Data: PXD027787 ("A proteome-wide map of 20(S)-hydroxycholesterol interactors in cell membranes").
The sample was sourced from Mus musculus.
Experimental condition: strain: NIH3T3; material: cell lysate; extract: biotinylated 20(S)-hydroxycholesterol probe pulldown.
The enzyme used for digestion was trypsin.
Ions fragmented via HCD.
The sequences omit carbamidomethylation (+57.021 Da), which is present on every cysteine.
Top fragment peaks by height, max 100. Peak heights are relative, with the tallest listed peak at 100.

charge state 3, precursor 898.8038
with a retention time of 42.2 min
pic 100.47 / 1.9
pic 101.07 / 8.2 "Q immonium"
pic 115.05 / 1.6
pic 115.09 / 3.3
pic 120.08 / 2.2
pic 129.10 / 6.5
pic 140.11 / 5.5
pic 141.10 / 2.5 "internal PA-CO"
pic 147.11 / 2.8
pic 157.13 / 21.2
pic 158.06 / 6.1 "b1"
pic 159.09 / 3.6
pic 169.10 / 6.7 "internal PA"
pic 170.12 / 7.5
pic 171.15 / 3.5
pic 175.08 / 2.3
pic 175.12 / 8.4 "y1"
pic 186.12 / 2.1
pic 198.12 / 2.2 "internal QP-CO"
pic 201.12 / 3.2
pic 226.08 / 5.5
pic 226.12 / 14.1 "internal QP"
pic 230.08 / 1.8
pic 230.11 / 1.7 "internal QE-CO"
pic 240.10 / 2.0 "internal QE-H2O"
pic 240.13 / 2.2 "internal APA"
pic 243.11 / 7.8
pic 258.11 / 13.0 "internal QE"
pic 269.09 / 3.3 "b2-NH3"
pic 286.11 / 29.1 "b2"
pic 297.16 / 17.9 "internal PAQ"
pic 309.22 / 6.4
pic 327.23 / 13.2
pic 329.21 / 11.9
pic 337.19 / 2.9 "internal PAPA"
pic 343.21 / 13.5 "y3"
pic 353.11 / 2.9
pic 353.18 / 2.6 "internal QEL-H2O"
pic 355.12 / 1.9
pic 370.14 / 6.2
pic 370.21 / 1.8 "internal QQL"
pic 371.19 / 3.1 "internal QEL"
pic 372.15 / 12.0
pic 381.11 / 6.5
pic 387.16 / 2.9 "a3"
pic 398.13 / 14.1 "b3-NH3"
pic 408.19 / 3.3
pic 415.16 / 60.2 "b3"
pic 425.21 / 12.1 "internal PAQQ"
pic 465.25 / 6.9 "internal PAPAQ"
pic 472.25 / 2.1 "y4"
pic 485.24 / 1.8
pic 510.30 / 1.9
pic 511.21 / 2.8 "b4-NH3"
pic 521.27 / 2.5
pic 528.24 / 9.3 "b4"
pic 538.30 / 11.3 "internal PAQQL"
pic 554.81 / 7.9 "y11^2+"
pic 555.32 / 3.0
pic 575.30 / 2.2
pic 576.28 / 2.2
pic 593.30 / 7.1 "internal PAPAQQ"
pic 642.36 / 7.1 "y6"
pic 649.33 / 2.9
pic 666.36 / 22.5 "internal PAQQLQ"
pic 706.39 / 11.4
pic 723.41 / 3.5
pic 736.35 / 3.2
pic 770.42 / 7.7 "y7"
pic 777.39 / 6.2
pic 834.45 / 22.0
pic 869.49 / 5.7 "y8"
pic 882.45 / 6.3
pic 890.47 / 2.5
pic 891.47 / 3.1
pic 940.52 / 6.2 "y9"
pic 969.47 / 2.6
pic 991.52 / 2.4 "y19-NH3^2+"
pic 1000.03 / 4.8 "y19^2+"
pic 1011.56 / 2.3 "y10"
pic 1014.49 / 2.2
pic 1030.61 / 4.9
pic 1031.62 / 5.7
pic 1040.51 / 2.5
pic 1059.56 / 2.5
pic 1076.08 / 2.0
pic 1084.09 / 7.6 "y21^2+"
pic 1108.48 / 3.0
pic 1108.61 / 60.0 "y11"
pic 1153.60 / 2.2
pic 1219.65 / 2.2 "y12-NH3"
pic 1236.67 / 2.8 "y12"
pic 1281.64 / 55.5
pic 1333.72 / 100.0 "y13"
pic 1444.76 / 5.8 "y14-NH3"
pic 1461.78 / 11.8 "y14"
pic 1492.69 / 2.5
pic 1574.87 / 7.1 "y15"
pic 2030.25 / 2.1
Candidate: [Carbamyl]-NQELPAPAQQLQPQPAAVQGLEPAR (85%)
Elemental formula: C116H188N36O38
Theoretical neutral mass: 2693.3885 Da
Mass error: +0.4 ppm
Bond coverage: 18 of 24
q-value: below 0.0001
Protein: GDT1 family protein (Tmem165, B2RUD1)
Measured neutral mass: 2693.390 Da